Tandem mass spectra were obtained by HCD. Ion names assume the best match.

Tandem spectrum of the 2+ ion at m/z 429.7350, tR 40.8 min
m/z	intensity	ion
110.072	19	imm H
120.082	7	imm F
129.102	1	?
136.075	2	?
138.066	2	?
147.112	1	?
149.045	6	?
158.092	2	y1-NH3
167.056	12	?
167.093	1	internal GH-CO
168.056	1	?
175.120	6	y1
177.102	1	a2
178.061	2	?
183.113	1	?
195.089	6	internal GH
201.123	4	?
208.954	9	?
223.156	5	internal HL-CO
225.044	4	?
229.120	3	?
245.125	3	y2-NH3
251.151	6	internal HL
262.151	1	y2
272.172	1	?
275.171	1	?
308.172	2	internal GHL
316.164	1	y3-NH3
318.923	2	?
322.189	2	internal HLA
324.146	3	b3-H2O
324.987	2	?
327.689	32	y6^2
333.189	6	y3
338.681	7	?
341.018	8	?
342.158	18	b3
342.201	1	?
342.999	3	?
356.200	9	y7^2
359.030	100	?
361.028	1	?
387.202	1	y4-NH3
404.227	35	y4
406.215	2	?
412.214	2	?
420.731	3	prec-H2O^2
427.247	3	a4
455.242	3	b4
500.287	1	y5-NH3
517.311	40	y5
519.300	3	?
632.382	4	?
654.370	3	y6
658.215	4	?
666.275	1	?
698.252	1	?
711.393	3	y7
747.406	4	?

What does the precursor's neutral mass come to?
The value is 857.455 Da, the product of (m/z − 1.00728) and 2.

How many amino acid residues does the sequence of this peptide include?
The peptide has 8 residues.

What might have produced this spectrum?
FGHLAASR
Probability correct: 0.99